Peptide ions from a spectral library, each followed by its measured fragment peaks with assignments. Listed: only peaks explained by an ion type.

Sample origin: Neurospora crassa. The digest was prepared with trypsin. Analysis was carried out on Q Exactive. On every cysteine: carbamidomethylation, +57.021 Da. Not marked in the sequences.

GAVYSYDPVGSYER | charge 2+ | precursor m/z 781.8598
#1 101.071 <29> "a2"
#2 129.066 <32> "b2"
#3 136.076 <373> "immonium Y"
#4 169.133 <26> "internal PV-CO"
#5 175.119 <123> "y1"
#6 197.129 <21> "internal PV"
#7 200.139 <18> "a3"
#8 223.108 <88> "internal YS-CO"
#9 228.134 <258> "b3"
#10 233.092 <23> "internal YS-H2O"
#11 235.144 <64> "internal VY-CO"
#12 251.102 <98> "internal YS"
#13 263.138 <25> "internal VY"
#14 290.113 <38> "internal GSY-H2O"
#15 308.124 <17> "internal GSY"
#16 366.129 <31> "internal SYD"
#17 404.204 <35> "y7^2"
#18 460.221 <29> "b5-H2O"
#19 467.224 <30> "y3"
#20 529.189 <29> "internal YSYD"
#21 554.256 <27> "y4"
#22 611.277 <127> "y5"
#23 710.342 <31> "y6"
#24 789.386 <47> "y7-H2O"
#25 790.376 <52> "y7-NH3"
#26 807.398 <999> "y7"
#27 922.426 <108> "y8"
#28 1085.488 <93> "y9"
#29 1172.521 <139> "y10"
#30 1335.586 <52> "y11"
ID confidence: 99%